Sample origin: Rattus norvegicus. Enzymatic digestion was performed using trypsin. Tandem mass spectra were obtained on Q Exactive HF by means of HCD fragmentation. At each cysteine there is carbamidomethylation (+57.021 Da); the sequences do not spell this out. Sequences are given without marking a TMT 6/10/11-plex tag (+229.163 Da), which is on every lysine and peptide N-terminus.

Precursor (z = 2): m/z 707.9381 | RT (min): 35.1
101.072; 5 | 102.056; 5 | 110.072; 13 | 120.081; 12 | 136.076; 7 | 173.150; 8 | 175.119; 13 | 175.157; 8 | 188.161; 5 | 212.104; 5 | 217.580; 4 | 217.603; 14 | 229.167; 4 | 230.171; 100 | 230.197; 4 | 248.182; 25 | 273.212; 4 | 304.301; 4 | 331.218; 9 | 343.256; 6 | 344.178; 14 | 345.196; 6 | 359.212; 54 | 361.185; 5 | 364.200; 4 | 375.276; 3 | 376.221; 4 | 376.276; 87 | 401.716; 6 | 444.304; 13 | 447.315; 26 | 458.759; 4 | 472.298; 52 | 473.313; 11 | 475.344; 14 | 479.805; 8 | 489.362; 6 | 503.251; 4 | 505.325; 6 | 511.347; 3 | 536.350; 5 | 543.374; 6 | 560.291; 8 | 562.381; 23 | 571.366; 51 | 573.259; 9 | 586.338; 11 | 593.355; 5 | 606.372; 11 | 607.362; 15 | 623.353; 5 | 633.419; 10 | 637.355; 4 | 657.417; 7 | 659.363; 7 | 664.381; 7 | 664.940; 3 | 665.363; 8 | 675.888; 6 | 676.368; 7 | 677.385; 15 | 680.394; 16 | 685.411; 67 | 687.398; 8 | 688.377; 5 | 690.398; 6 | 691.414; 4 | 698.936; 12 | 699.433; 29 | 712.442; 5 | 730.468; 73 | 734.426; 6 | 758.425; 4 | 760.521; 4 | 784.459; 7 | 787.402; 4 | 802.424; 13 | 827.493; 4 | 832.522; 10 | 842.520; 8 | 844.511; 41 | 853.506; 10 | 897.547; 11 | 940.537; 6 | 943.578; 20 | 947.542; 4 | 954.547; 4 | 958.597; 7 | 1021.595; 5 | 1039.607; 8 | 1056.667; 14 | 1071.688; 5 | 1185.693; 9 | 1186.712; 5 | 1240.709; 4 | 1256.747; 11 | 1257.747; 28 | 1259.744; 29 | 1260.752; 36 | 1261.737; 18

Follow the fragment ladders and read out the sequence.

The precursor, m/z 707.9381 with charge state 2+, has neutral mass 1413.862 Da.

y series, read from the C-terminus, beginning at water plus a proton (19.018):
y1 376.276: +357.258 = K(+229.16)
y2 475.344: +99.068 = V
y3 562.381: +87.037 = S
y4 633.419: +71.038 = A
y5 730.468: +97.049 = P
y6 844.511: +114.043 = N
y7 943.578: +99.067 = V
y8 1056.667: +113.089 = L/I
Beyond the last y ion, up to the whole peptide (MH+): 358.20 = E with the terminal +229.16

Beginning at a proton (1.007), read the b ions from the N-terminus:
b1 359.212: +358.205 = E with the terminal +229.16
b2 472.298: +113.086 = L/I
b3 571.366: +99.068 = V
b4 685.411: +114.045 = N
b6 853.506: +168.095 = a gap that fits A + P (order open)
b7 940.537: +87.031 = S
b8 1039.607: +99.070 = V
End of the b ladder to MH+ - H2O: 357.25 = K(+229.16)

The matched peptide reads ELVNPASVK and has a calculated mass of 1413.860 Da. These steps cannot tell L from I.

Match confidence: near certain, 99%
Peak annotations:
* 376.276 = y1
* 475.344 = y2
* 562.381 = y3
* 633.419 = y4
* 730.468 = y5
* 844.511 = y6
* 943.578 = y7
* 1056.667 = y8
* 359.212 = b1
* 472.298 = b2
* 571.366 = b3
* 685.411 = b4
* 853.506 = b6
* 940.537 = b7
* 1039.607 = b8
* 827.493 = y6-17
* 1021.595 = b8-18
* 331.218 = a1
* 444.304 = a2
* 543.374 = a3
* 657.417 = a4
* 698.936 = precursor-18^2+
* 699.433 = precursor-17^2+
* 212.104 = int NP
* 102.056 = Imm-E
* 230.171 = whole tag